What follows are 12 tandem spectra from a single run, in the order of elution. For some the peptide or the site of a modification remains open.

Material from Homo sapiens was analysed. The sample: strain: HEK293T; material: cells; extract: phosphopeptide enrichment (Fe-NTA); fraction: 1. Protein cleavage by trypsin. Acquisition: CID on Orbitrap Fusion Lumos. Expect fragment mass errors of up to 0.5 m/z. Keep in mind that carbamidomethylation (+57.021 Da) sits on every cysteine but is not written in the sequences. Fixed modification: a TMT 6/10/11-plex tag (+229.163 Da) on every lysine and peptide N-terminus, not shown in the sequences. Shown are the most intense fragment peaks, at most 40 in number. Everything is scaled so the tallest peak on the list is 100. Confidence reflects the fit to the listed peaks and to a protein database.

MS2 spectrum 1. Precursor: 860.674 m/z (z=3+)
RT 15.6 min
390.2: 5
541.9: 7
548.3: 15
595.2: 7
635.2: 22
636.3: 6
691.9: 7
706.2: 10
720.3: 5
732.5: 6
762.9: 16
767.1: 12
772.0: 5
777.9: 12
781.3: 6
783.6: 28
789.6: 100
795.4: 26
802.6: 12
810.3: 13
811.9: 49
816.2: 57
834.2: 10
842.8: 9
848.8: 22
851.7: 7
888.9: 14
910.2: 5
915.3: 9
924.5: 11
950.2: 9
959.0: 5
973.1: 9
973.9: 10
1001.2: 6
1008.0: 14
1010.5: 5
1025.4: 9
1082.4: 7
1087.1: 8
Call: HLDGEEDGSS(ph)DQS(ph)QASGTTGGR
Confidence: tentative, 50%
Runners-up: HLDGEEDGS(ph)SDQS(ph)QASGTTGGR (doubtful, 35%); HLDGEEDGS(ph)S(ph)DQSQASGTTGGR (doubtful, 10%)
The site of the modification is ambiguous.
Measured neutral mass: 2579.000 Da
Fragment ions, assuming the first: 390.2 = y4; 548.3 = y6; 635.2 = y7; 834.2 = y9; 1001.2 = y10; 595.2 = b3; 781.3 = b5; 1025.4 = b7; 1082.4 = b8; 541.9 = b8++; 973.9 = b15++; 816.2 = y9-H2O; 888.9 = b14-H3PO4++; 924.5 = b15-H3PO4++; 1008.0 = b16-H2O++; 706.2 = y8 or y13++; 636.3 = y7 M+1

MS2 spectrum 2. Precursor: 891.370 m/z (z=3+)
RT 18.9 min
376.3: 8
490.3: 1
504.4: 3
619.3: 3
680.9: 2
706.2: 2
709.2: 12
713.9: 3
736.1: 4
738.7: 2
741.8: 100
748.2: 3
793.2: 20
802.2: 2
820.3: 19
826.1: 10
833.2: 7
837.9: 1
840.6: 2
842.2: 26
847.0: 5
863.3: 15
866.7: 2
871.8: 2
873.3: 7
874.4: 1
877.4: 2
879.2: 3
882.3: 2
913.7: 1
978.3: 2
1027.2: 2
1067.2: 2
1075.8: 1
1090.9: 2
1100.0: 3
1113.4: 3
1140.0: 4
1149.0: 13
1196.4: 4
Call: SSSGSTDSEESTDS(ph)EEEDGAK
Confidence: tentative, 40%
Runners-up: SSSGSTDSEES(ph)TDSEEEDGAK (doubtful, 25%); SSSGSTDSEEST(ph)DSEEEDGAK (doubtful, 20%)
The site of the modification is ambiguous.
Measured neutral mass: 2671.088 Da
Fragment ions, assuming the first: 504.4 = y3; 619.3 = y4; 748.2 = y5; 1067.2 = b9; 1196.4 = b10; 1113.4 = b19++; 1149.0 = b20++; 833.2 = b7-H2O; 741.8 = b13-H2O++; 1100.0 = b20-H3PO4++; 1140.0 = b20-H2O++

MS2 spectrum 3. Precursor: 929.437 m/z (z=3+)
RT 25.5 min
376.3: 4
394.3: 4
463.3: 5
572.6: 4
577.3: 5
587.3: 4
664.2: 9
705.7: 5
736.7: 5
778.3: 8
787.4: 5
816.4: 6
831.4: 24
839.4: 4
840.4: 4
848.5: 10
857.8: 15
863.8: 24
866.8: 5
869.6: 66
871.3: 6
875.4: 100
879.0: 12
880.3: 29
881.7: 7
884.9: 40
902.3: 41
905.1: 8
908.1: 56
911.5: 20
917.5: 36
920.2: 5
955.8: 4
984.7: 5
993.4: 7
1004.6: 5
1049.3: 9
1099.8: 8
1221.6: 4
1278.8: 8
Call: KMS(ph)GGSTM(ox)SSGGGNTNNSNSK
Confidence: doubtful, 35%
Runners-up: KMSGGS(ph)TM(ox)SSGGGNTNNSNSK (doubtful, 20%); KMSGGSTM(ox)SS(ph)GGGNTNNSNSK (doubtful, 15%); KMSGGST(ph)M(ox)SSGGGNTNNSNSK (doubtful, 10%)
The site of the modification is ambiguous.
Measured neutral mass: 2785.289 Da
Fragment ions, assuming the first: 376.3 = y1; 463.3 = y2; 577.3 = y3; 664.2 = y4; 778.3 = y5; 993.4 = y7; 1221.6 = y10; 587.3 = b1; 840.4 = b13++; 787.4 = b3-H3PO4; 394.3 = b3-H3PO4++; 705.7 = b10-H3PO4++; 831.4 = b13-H2O++; 848.5 = b14-H3PO4++; 955.8 = b16-H3PO4++

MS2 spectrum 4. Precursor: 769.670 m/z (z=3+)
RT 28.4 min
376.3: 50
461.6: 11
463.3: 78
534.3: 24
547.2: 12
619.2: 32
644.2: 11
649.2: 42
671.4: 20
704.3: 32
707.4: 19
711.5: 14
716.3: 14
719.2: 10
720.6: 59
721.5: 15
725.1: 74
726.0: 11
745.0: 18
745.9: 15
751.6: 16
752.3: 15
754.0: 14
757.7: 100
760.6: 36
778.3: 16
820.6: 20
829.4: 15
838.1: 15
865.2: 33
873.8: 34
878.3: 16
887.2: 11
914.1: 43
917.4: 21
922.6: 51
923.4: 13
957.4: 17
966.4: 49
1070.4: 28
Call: VGDAS(ph)DSEGSGNGSEDASK
Confidence: leaning, 75%
Runners-up: VGDASDS(ph)EGSGNGSEDASK (doubtful, 20%)
The site of the modification is ambiguous.
Measured neutral mass: 2305.988 Da
Fragment ions, assuming the first: 376.3 = y1; 463.3 = y2; 534.3 = y3; 649.2 = y4; 778.3 = y5; 865.2 = y6; 547.2 = y9++; 619.2 = y11++; 1070.4 = b8; 887.2 = b16++; 966.4 = b18++; 644.2 = b12-H3PO4++; 716.3 = b14-H3PO4++; 878.3 = b16-H2O++; 873.8 = b17-H3PO4++; 917.4 = b18-H3PO4++; 957.4 = b18-H2O++; 922.6 = b17++ or y7

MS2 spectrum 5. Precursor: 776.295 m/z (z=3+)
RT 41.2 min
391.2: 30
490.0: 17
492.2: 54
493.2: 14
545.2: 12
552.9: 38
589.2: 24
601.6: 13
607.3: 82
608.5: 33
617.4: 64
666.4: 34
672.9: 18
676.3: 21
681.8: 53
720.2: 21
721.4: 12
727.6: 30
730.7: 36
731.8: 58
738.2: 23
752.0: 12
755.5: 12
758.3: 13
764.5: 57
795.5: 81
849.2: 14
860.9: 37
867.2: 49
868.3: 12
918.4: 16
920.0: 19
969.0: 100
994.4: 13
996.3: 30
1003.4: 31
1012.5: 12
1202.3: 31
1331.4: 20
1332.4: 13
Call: M(ox)LGEDS(ph)DEEEEMDTSER
Confidence: confident, 99%
Runners-up: -
Measured neutral mass: 2325.863 Da
Residues whose order the peaks leave open: M1-E4, D5-E8, E16-R17
Fragment ions: 391.2 = y3; 492.2 = y4; 607.3 = y5; 738.2 = y6; 867.2 = y7; 996.3 = y8; 676.3 = b4; 1202.3 = b8; 601.6 = b8++; 1331.4 = b9; 666.4 = b9++; 730.7 = b10++; 795.5 = b11++; 860.9 = b12++; 918.4 = b13++; 969.0 = b14++; 1012.5 = b15++; 589.2 = y5-H2O; 849.2 = y7-H2O; 552.9 = b8-H3PO4++; 617.4 = b9-H3PO4++; 681.8 = b10-H3PO4++; 920.0 = b14-H3PO4++; 1003.4 = b15-H2O++; 720.2 = y6-H2O or y12-H3PO4++; 493.2 = y4 M+1; 868.3 = y7 M+1; 1332.4 = b9 M+1

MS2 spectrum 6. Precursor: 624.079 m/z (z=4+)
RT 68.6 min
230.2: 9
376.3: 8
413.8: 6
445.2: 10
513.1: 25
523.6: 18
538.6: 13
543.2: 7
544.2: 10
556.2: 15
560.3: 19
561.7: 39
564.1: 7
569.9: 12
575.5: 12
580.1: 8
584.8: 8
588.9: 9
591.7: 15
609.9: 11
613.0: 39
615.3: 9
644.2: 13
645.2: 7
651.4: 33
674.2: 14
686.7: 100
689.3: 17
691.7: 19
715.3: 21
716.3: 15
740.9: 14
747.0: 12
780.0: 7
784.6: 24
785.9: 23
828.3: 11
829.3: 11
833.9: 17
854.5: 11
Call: TPSEALWKPTHEDS(ph)K
Confidence: confident, 99%
Runners-up: -
Measured neutral mass: 2492.287 Da
Residues whose order the peaks leave open: T1-E4, W7-K8, P9-H11
Fragment ions: 376.3 = y1; 543.2 = y2; 561.7 = y7++; 833.9 = y9++; 644.2 = b4; 715.3 = b5; 828.3 = b6; 686.7 = b8++; 569.9 = b11+++; 613.0 = b12+++; 651.4 = b13+++; 445.2 = y2-H3PO4; 560.3 = y3-H3PO4; 413.8 = y5-H3PO4++; 584.8 = y11-H3PO4+++; 513.1 = y6++ or y7-H3PO4++

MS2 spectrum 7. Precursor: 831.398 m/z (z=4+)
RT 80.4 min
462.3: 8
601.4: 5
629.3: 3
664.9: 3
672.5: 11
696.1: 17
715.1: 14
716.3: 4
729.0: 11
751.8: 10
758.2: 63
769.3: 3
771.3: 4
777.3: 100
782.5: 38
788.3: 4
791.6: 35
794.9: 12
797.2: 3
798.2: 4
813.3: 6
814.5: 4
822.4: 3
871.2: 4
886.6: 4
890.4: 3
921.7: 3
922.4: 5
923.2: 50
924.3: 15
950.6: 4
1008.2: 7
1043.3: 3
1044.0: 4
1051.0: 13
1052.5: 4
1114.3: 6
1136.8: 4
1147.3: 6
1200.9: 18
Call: AQVLATIHGHAGAFPAAGDAGEGAPGGGSS(ph)PER
Confidence: leaning, 80%
Runners-up: AQVLATIHGHAGAFPAAGDAGEGAPGGGS(ph)SPER (doubtful, 20%)
The site of the modification is ambiguous.
Measured neutral mass: 3321.563 Da
Fragment ions, assuming the first: 769.3 = y7; 923.2 = y9; 1051.0 = y11; 813.3 = b6; 629.3 = b10++; 664.9 = b11++; 729.0 = b13++; 886.6 = b16++; 950.6 = b18++; 672.5 = b19+++; 1043.3 = b20++; 696.1 = b20+++; 715.1 = b21+++; 758.2 = b22+++; 777.3 = b23+++; 1200.9 = b24++; 924.3 = y9 M+1

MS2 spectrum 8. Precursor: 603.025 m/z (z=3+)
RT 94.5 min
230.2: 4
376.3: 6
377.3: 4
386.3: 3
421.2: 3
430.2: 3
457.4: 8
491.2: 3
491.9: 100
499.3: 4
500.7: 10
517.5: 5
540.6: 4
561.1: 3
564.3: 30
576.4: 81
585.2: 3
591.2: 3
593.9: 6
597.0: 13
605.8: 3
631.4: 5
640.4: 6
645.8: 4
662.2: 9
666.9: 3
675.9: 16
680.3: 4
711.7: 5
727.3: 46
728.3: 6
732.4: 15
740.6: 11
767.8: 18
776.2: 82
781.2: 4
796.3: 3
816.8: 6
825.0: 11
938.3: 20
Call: GVLGKS(ph)PLSALAR
Confidence: confident, 99%
Runners-up: -
Measured neutral mass: 1806.053 Da
Residues whose order the peaks leave open: G1-V2, L3-K5, P7-L8, A10-A12
Fragment ions: 430.2 = y4; 517.5 = y5; 727.3 = y7; 386.3 = b2; 457.4 = b5++; 816.8 = b12++; 796.3 = y8-H3PO4; 605.8 = y10-H3PO4++; 662.2 = y11-H3PO4++; 491.9 = b6-H3PO4++; 640.4 = b9-H3PO4++; 675.9 = b10-H3PO4++; 732.4 = b11-H3PO4++; 767.8 = b12-H3PO4++; 728.3 = y7 M+1

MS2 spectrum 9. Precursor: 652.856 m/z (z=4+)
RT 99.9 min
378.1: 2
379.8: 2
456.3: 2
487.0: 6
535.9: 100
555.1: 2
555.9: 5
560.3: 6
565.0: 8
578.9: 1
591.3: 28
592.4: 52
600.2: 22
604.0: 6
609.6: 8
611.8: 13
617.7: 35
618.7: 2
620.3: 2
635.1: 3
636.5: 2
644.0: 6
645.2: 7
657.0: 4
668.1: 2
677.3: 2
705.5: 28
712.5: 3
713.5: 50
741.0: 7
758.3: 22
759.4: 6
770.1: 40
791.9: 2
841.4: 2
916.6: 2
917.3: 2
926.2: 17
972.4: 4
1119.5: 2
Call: AVTSGLPGDTALLLPPS(ph)PRPSPR
Confidence: confident, 98%
Runners-up: -
Measured neutral mass: 2607.395 Da
Residues whose order the peaks leave open: A1-L6, P7-T10, P15-R23
Fragment ions: 535.9 = y9++; 592.4 = y10++; 705.5 = y12++; 741.0 = y13++; 926.2 = y17++; 617.7 = y17+++; 758.3 = b6; 565.0 = b10++; 713.5 = b13++; 770.1 = b14++; 972.4 = y9-H3PO4; 487.0 = y9-H3PO4++; 611.8 = y17-H2O+++; 591.3 = b11-H2O++; 600.2 = b11++ or y11-H3PO4++; 759.4 = b6 M+1

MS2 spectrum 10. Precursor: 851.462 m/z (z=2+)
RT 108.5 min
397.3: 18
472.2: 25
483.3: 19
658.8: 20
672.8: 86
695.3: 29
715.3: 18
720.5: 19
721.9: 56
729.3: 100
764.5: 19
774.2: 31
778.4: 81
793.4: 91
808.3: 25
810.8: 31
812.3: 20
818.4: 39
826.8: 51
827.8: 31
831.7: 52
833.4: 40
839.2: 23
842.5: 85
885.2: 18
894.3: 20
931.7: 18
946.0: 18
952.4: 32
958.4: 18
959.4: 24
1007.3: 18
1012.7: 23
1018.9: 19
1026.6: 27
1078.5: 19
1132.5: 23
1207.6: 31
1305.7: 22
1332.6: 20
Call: S(ph)PSSLLIANLHLQ
Confidence: tentative, 45%
Runners-up: SPS(ph)SLLIANLHLQ (doubtful, 30%); SPSS(ph)LLIANLHLQ (doubtful, 25%)
The site of the modification is ambiguous.
Measured neutral mass: 1700.909 Da
Fragment ions, assuming the first: 695.3 = y6; 808.3 = y7; 894.3 = b6; 1007.3 = b7; 1078.5 = b8; 721.9 = b11++; 778.4 = b12++; 483.3 = b3-H3PO4; 1207.6 = b10-H3PO4; 672.8 = b11-H3PO4++; 729.3 = b12-H3PO4++; 397.3 = y3 or b1; 1305.7 = y12 or b10; 842.5 = precursor-H2O++

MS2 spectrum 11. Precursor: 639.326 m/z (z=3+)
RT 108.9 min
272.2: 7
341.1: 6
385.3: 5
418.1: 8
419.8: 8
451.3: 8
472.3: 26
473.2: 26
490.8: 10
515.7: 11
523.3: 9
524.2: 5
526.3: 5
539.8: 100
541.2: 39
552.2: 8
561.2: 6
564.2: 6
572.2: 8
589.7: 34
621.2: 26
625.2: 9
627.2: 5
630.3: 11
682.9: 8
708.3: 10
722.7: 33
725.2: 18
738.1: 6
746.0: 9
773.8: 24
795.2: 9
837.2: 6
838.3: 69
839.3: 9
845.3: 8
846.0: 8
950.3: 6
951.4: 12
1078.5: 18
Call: FYQGLPWGVSS(ph)LPR
Confidence: tentative, 55%
Runners-up: FYQGLPWGVS(ph)SLPR (tentative, 45%)
The site of the modification is ambiguous.
Measured neutral mass: 1914.956 Da
Fragment ions, assuming the first: 272.2 = y2; 385.3 = y3; 738.1 = y6; 795.2 = y7; 1078.5 = y9; 539.8 = y9++; 625.2 = y11++; 725.2 = b4; 838.3 = b5; 561.2 = b7++; 589.7 = b8++; 682.9 = b10++; 541.2 = y5-H3PO4; 621.2 = y5-H2O; 708.3 = b4-NH3; 630.3 = b9-H2O++; 773.8 = b12-H3PO4++; 839.3 = b5 M+1

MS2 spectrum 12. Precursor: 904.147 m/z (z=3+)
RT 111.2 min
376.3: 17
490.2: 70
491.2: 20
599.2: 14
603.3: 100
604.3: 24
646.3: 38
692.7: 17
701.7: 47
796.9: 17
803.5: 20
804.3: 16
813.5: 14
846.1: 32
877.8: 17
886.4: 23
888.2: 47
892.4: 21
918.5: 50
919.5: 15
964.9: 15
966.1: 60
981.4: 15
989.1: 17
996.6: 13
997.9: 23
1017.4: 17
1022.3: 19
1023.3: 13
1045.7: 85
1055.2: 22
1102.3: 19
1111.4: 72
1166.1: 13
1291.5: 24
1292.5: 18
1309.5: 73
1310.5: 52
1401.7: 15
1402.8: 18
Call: VAS(ph)PGSTIDTAPLSSVDSLINK
Confidence: tentative, 60%
Runners-up: VASPGS(ph)TIDTAPLSSVDSLINK (doubtful, 20%); VASPGST(ph)IDTAPLSSVDSLINK (doubtful, 5%)
The site of the modification is ambiguous.
Measured neutral mass: 2709.419 Da
Fragment ions, assuming the first: 376.3 = y1; 490.2 = y2; 603.3 = y3; 803.5 = y5; 918.5 = y6; 1401.7 = y11; 701.7 = y11++; 1022.3 = b8; 1309.5 = b11; 997.9 = b18++; 1111.4 = b20++; 1291.5 = b11-H2O; 888.2 = b16-H2O++; 989.1 = b18-H2O++; 1045.7 = b19-H2O++; 1102.3 = b20-H2O++; 646.3 = b11-H2O++ or b4-H2O; 892.4 = b7-NH3 or y15-H2O++; 491.2 = y2 M+1; 604.3 = y3 M+1; 919.5 = y6 M+1; 1023.3 = b8 M+1; 1292.5 = b11-H2O M+1; 1310.5 = b11 M+1